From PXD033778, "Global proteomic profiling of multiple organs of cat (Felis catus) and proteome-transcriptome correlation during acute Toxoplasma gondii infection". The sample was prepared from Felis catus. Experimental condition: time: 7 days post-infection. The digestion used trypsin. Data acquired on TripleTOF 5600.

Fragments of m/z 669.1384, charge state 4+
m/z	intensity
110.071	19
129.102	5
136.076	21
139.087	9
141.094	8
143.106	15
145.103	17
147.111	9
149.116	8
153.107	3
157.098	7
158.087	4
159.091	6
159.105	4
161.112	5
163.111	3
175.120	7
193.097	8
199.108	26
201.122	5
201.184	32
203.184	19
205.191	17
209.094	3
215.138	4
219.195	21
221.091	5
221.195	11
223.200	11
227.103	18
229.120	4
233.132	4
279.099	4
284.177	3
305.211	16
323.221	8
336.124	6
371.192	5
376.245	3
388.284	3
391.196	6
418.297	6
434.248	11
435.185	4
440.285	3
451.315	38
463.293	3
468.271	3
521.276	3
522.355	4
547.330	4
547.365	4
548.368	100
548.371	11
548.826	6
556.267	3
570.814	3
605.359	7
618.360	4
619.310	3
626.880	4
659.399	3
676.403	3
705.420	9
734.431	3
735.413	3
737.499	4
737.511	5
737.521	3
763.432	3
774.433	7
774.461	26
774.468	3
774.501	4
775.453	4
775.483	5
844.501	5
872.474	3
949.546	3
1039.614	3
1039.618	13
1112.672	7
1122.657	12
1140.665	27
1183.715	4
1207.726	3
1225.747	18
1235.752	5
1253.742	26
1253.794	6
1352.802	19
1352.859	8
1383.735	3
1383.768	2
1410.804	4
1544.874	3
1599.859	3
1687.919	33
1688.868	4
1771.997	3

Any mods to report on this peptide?
Yes, the peptide carries an iTRAQ 8-plex tag on the N-terminus, an iTRAQ 8-plex tag on K1 and an iTRAQ 8-plex tag on K16.

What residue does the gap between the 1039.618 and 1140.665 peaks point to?
A gap of 101.047 fits threonine (T), residue mass 101.048.

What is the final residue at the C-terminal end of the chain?
It is lysine (K).

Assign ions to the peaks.
y1 at 451.315, b10 at 1687.919, b5 at 1140.665, b6 at 1253.742, Y immonium at 136.076, b7 at 1352.802, a6 at 1225.747, intact tag at 305.211, b4 at 1039.618, b5-H2O at 1122.657, y2 at 548.371, b8^2 at 705.420, a5 at 1112.672, b6-H2O at 1235.752, b1 at 737.511, VGYD internal at 435.185, y4 at 774.468, y3-H2O at 659.399, b3^2 at 463.293

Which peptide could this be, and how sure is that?
[iTRAQ8plex]-K[iTRAQ8plex]GMNTLVGYDLVPEPK[iTRAQ8plex]
ID confidence: 0.99
Lower-ranked matches: none close

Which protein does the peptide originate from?
Cytochrome c oxidase subunit 5A, mitochondrial (COX5A, A0ABI7ZZQ5), residues 74 to 89.

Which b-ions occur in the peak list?
b1, b3, b4, b5, b6, b7, b8 and b10.

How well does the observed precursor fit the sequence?
The mass error is -3.5 ppm, as the calculated m/z is 669.1408.

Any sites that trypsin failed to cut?
After K1; 1 in total.